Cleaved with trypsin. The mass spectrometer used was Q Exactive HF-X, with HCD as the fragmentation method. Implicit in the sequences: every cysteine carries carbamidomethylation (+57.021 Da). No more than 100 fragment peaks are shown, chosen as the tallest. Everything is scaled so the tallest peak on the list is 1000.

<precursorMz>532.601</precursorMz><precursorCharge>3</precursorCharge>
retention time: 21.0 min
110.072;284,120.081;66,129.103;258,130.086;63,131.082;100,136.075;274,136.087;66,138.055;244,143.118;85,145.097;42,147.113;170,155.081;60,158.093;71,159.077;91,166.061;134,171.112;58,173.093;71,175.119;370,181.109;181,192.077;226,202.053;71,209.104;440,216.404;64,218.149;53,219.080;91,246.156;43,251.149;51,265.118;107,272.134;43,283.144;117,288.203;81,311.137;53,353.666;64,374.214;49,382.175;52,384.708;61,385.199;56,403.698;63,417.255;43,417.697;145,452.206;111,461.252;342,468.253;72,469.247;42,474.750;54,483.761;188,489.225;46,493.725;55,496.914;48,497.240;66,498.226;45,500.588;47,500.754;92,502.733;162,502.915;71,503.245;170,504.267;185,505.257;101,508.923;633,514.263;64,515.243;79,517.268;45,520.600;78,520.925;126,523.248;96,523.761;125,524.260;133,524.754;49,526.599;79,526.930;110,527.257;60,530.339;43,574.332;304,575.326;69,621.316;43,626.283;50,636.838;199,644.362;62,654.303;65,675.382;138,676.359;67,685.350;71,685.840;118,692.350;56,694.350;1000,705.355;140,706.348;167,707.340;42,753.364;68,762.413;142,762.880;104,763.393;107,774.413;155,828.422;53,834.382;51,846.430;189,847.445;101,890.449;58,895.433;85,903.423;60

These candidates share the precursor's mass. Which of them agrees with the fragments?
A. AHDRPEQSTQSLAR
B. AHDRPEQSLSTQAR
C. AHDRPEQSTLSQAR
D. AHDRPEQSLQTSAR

AHDRPEQSTLSQAR, listed as C. The b and y ion matches total 12 for A, 12 for B, 14 for C and 11 for D.

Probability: 0.99
Annotated peaks: 110.072 (Imm-H), 158.093 (y1-NH3), 175.119 (y1), 181.109 (a2), 209.104 (b2), 246.156 (y2), 353.666 (b6^2+), 374.214 (y3), 417.697 (b7^2+), 452.206 (b8-H2O^2+), 461.252 (y4), 502.733 (b9-H2O^2+), 508.923 (y13^3+), 526.599 (p-H2O^3+), 526.930 (p-NH3^3+), 574.332 (y5), 636.838 (y11^2+), 675.382 (y6), 685.350 (y12-H2O^2+), 685.840 (y12-NH3^2+), 694.350 (y12^2+), 762.413 (y7), 762.880 (y13^2+), 834.382 (b7)